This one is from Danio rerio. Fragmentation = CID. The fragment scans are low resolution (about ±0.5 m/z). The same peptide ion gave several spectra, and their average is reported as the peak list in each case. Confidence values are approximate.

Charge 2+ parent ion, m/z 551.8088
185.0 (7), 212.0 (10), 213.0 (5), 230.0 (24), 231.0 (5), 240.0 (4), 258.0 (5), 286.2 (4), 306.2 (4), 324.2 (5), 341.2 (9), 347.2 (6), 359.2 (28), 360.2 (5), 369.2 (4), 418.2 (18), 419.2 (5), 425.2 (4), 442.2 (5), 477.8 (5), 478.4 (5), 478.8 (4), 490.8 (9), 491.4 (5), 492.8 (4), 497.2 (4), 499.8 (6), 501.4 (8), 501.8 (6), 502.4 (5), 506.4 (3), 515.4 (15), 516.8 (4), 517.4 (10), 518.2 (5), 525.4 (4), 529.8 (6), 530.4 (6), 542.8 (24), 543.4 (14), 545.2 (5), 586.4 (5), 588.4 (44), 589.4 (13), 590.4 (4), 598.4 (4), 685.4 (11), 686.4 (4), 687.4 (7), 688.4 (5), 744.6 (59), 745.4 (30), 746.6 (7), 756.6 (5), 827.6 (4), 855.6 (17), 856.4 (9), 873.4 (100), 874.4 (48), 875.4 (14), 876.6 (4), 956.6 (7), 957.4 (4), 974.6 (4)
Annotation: {"212.0": "b2-H2O", "230.0": "b2", "341.2": "b3-H2O", "347.2": "y3", "359.2": "b3", "360.2": "b3 isotope", "418.2": "y4", "419.2": "y4 isotope", "497.2": "b5-H2O", "501.4": "y10(2+)", "515.4": "b5", "517.4": "y5", "542.8": "prec-H2O(2+)", "586.4": "b6", "588.4": "y6", "589.4": "y6 isotope", "685.4": "b7", "686.4": "b7 isotope", "687.4": "y7", "744.6": "y8", "745.4": "y8 isotope", "756.6": "b8", "827.6": "b9", "855.6": "y9-H2O", "856.4": "y9-H2O isotope", "873.4": "y9", "874.4": "y9 isotope", "956.6": "b10", "957.4": "b10 isotope"}
Putative peptide: TKEGVAVAAEK
Certainty: almost certain, 99%
Chemical formula: C47H83N13O17; Theoretical neutral mass: 1101.6030 Da